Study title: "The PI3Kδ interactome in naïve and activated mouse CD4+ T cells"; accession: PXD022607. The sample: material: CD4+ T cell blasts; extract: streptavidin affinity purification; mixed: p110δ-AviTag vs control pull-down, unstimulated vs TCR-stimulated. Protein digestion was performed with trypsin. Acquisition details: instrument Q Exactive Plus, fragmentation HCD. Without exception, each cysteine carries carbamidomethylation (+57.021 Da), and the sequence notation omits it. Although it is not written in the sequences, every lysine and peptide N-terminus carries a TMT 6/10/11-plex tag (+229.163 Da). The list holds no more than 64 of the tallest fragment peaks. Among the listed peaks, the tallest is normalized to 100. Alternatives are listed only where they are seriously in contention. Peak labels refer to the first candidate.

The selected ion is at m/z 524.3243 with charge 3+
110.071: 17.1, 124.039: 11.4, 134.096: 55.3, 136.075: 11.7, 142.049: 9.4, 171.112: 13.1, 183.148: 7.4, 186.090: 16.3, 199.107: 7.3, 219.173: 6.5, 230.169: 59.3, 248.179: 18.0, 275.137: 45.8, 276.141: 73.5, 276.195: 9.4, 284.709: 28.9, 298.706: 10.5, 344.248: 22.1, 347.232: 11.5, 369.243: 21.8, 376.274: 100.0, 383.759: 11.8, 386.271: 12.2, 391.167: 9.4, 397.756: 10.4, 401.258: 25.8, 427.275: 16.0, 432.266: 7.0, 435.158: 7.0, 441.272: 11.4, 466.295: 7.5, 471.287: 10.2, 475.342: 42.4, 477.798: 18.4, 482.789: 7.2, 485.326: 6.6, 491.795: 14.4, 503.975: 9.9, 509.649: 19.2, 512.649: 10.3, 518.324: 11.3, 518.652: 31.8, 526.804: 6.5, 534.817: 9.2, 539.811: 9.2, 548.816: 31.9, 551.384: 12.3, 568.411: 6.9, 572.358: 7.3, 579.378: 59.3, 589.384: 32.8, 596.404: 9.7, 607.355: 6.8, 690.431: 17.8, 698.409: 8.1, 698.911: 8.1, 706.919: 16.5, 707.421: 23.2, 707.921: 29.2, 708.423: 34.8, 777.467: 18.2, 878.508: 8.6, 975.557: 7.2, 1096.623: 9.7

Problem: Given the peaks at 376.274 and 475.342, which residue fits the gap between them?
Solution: They sit 99.068 apart, and that matches valine (V) (residue mass 99.068).

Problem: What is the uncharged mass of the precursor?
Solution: 1569.951 Da, calculated as (m/z − 1.00728) × 3.

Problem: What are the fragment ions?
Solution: 376.274 [y1], 230.169 [tag ion], 579.378 [b3-17], 475.342 [y2], 589.384 [y3], 548.816 [b8^2+], 518.652 [parent-17^3+], 777.467 [y5], 690.431 [y4], 491.795 [b7^2+], 171.112 [int. PT-28], 386.271 [b1], 347.232 [b4^2+], 441.272 [b6^2+], 518.324 [parent-18^3+], 298.706 [b3^2+], 397.756 [b5^2+], 1096.623 [b8], 596.404 [b3], 539.811 [b8-18^2+], 878.508 [y6], 466.295 [b2-17], 199.107 [int. PT], 572.358 [y3-17], 975.557 [y7], 482.789 [b7-18^2+], 432.266 [b6-18^2+], 568.411 [a3]

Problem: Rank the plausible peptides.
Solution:
#1 RPLPTSTNVK (prob. 99%)

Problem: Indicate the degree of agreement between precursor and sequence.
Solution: Theory gives m/z 524.3276; the error is then -6.2 ppm.

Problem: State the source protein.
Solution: Mediator of RNA polymerase II transcription subunit 13 (Med13, Q5SWW4), residues 1721 to 1730.